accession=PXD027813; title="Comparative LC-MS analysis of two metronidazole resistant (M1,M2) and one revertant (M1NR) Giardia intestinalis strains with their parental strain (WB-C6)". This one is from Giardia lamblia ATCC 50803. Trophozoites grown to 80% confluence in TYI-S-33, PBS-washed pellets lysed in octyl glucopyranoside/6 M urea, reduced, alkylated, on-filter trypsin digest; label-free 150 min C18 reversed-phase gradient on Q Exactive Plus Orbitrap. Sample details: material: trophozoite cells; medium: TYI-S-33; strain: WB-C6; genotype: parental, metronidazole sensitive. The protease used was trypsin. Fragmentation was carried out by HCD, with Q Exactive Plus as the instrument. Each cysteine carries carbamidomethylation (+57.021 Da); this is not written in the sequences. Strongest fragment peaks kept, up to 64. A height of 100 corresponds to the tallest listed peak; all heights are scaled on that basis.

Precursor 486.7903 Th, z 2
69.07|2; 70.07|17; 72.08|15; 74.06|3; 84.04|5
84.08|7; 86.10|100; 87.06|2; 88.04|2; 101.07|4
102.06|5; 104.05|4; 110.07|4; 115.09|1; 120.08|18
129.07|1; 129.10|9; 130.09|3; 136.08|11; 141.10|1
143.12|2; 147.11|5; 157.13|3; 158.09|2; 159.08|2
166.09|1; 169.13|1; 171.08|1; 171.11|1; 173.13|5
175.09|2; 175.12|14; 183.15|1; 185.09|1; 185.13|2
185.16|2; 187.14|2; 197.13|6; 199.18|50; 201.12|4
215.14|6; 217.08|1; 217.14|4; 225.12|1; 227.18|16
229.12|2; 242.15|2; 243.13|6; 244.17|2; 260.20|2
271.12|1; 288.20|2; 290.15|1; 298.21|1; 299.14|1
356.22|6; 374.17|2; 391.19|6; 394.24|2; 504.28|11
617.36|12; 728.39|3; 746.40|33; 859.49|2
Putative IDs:
#1 LIEIITDR, probability 99%
Elemental formula: C43H77N11O14; Calculated mass: 971.5651 Da; Explained intensity: 66%; Backbone bonds with an ion: 7 of 7; Organism: Giardia intestinalis; Cleavage: one end was not made by the enzyme; Order not shown by the fragments: none
Peak assignments: 74.06 = immonium T, 84.04 = immonium E-H2O, 86.10 = immonium L/I, 88.04 = immonium D, 102.06 = immonium E, 158.09 = y1-NH3, 175.12 = y1, 187.14 = internal IT-CO, 197.13 = internal IT-H2O, 199.18 = a2, 215.14 = internal IT, 217.08 = internal TD, 225.12 = internal IE-H2O, 227.18 = b2, 243.13 = internal IE, 290.15 = y2, 356.22 = b3, 374.17 = y3-NH3, 391.19 = y3, 504.28 = y4, 617.36 = y5, 728.39 = y6-H2O, 746.40 = y6, 859.49 = y7